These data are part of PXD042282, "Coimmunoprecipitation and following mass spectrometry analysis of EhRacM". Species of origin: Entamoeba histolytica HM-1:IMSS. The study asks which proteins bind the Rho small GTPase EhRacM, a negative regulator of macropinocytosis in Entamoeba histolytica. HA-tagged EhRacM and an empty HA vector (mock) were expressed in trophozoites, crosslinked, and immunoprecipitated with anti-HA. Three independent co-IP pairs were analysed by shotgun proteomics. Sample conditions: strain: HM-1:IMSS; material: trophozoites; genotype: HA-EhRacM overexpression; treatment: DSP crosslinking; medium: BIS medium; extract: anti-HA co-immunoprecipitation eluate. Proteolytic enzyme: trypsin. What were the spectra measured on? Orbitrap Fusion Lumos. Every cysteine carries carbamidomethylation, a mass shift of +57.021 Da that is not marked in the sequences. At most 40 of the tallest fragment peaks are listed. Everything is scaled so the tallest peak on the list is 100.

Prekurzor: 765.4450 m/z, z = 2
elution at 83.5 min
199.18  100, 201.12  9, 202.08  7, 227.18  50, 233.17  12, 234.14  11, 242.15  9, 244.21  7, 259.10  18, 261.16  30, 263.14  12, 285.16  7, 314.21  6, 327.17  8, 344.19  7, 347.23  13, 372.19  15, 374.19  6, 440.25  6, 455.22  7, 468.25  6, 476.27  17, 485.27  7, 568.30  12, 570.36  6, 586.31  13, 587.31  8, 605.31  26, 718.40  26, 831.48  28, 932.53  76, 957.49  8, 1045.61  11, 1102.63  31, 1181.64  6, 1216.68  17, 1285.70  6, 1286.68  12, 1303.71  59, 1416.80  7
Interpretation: ILSNGITLIEELSK 99%
Modified residues: none; Elemental formula: C68H120N16O23; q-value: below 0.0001; From protein: Proteasome regulatory subunit, putative (EHI_182600, C4LV41); Location: 350-363; Protein's organism: Entamoeba histolytica; Precursor neutral mass: 1528.875 Da
Peak identities:
199.18  100 a2, 201.12  9 LS internal, 202.08  7 SN internal, 227.18  50 b2, 233.17  12 unassigned, 234.14  11 y2, 242.15  9 unassigned, 244.21  7 unassigned, 259.10  18 SNG internal, 261.16  30 unassigned, 263.14  12 unassigned, 285.16  7 NGI internal, 314.21  6 b3, 327.17  8 unassigned, 344.19  7 unassigned, 347.23  13 y3, 372.19  15 LSNG internal, 374.19  6 unassigned, 440.25  6 unassigned, 455.22  7 unassigned, 468.25  6 b5-NH3, 476.27  17 y4, 485.27  7 b5, 568.30  12 unassigned, 570.36  6 unassigned, 586.31  13 unassigned, 587.31  8 y5-H2O, 605.31  26 y5, 718.40  26 y6, 831.48  28 y7, 932.53  76 y8, 957.49  8 unassigned, 1045.61  11 y9, 1102.63  31 y10, 1181.64  6 unassigned, 1216.68  17 y11, 1285.70  6 y12-H2O, 1286.68  12 y12-NH3, 1303.71  59 y12, 1416.80  7 y13